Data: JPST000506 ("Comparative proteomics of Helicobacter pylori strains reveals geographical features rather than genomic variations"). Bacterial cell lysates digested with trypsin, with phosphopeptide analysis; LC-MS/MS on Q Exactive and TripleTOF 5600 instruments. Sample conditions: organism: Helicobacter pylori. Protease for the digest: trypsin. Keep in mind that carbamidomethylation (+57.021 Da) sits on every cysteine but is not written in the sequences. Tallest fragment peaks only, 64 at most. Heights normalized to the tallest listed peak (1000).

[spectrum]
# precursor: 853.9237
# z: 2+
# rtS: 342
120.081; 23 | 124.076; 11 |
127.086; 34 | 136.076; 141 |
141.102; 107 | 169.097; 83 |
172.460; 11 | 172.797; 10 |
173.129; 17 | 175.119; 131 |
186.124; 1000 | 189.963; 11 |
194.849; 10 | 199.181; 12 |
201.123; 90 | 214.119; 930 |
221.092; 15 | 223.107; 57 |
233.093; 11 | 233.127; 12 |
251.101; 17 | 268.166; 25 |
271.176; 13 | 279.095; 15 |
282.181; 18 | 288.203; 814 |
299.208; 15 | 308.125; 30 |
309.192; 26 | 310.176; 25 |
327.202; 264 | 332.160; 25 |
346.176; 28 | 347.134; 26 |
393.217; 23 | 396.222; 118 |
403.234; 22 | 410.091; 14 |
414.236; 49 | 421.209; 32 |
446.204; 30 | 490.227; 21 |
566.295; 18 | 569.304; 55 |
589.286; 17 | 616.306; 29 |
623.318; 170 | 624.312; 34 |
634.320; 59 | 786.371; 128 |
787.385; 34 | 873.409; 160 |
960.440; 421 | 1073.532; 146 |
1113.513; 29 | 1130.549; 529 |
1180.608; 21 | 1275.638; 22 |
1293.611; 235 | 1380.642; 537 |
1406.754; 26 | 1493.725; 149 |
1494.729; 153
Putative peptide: NVISYGLSSYGYDIR
Probability correct: 0.99
Modifications: none; Precursor error: +1.0 ppm; Intensity explained: 91%; Bonds covered: 13 of 14; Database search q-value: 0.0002; Species: Helicobacter pylori; Precursor neutral mass: 1705.833 Da; Residues the ladder does not order: N1-V2
Fragment ions: 175.12 (y1 +R); 288.20 (y2 +I); 403.23 (y3 +D); 566.30 (y4 +Y); 623.32 (y5 +G); 786.37 (y6 +Y); 873.41 (y7 +S); 960.44 (y8 +S); 1073.53 (y9 +L); 1130.55 (y10 +G); 1293.61 (y11 +Y); 1380.64 (y12 +S); 1493.73 (y13 +I); 214.12 (b2 +NV); 327.20 (b3 +I); 414.24 (b4 +S); 634.32 (b6 +YG); 271.18 (y2-17); 1113.51 (y10-17); 309.19 (b3-18); 310.18 (b3-17); 396.22 (b4-18); 616.31 (b6-18); 186.12 (a2); 299.21 (a3); 173.13 (internal IS-28); 201.12 (internal IS); 221.09 (internal YG); 223.11 (internal SY-28); 233.09 (internal SY-18); 251.10 (internal SY); 279.10 (internal YD); 308.13 (internal SYG); 421.21 (internal ISYG); 136.08 (Y immonium); 624.31 (y5 isotope); 787.39 (y6 isotope); 1494.73 (y13 isotope)